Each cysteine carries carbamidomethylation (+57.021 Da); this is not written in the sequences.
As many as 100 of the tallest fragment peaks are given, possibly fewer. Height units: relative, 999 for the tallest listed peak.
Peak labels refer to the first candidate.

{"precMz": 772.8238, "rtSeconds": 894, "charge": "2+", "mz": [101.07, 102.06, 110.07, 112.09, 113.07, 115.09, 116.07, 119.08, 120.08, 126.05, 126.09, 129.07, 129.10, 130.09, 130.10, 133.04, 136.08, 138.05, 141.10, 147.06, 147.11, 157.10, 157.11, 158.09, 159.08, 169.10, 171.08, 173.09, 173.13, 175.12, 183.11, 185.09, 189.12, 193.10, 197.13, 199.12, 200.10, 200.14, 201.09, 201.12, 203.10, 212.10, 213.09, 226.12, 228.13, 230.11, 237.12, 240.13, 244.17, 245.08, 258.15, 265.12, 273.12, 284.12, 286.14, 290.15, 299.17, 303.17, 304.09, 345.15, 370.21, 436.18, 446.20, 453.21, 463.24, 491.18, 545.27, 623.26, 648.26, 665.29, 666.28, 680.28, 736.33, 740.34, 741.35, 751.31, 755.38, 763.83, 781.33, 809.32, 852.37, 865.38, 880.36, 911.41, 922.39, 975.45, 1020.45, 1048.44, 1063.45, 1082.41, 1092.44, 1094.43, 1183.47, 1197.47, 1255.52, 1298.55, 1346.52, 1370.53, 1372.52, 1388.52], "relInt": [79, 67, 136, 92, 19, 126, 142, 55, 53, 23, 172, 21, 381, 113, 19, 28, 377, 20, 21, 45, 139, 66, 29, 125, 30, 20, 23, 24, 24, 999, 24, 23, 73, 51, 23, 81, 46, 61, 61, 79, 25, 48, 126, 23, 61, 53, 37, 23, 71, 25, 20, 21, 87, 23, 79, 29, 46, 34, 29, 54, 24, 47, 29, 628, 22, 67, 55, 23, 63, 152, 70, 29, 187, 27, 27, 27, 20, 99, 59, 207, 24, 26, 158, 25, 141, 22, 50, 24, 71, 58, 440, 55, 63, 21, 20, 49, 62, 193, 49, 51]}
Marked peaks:
y1+ +R	175.12
y2+ +D	290.15
y3+ +Y	453.21
y5+ +PD	665.29
y6+ +A	736.33
y7+ +E	865.38
y8+ +G	922.39
y9+ +C	1082.41
y10+ +T	1183.47
y11+ +Y	1346.52
b1+ +[Acetyl]-R	199.12
b3+ +YT	463.24
b4+ +C	623.26
b5+ +G	680.28
b6+ +E	809.32
b7+ +A	880.36
b9+ +PD	1092.44
b10+ +Y	1255.52
b11+ +D	1370.53
y1-H2O+	157.11
y1-NH3+	158.09
y2-NH3+	273.12
y3-NH3+	436.18
y5-NH3+	648.26
b2-NH3+	345.15
b3-NH3+	446.20
a6+	781.33
a7+	852.37
prec-H2O++	763.83
AP-CO internal	141.10
AP internal	169.10
EA-CO internal	173.09
PD-CO internal	185.09
EA internal	201.09
PD internal	213.09
YT-CO internal	237.12
YT internal	265.12
APD internal	284.12
PDYD internal	491.18
Imm-E	102.06
Imm-R-NH3	112.09
Imm-C(cam)	133.04
Imm-Y	136.08
Leading candidate: [Acetyl]-RYTCGEAPDYDR [99%]
Modifications: acetylation on the N-terminus | Molecular formula: C64H93N19O24S | Mass error: -2.0 ppm | Matched intensity: 61% | Bonds covered: 10 of 11 | Organism: Homo sapiens | Precursor neutral mass: 1543.633 Da | Residues whose order the peaks leave open: P8-D9

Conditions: The sample was taken from Homo sapiens. Sample conditions: run type: fraction series; material: post-mortem brain tissue; clinical group: dementia; fraction: ERLIC fraction 12. Protease used: trypsin. Tandem mass spectra were obtained by HCD.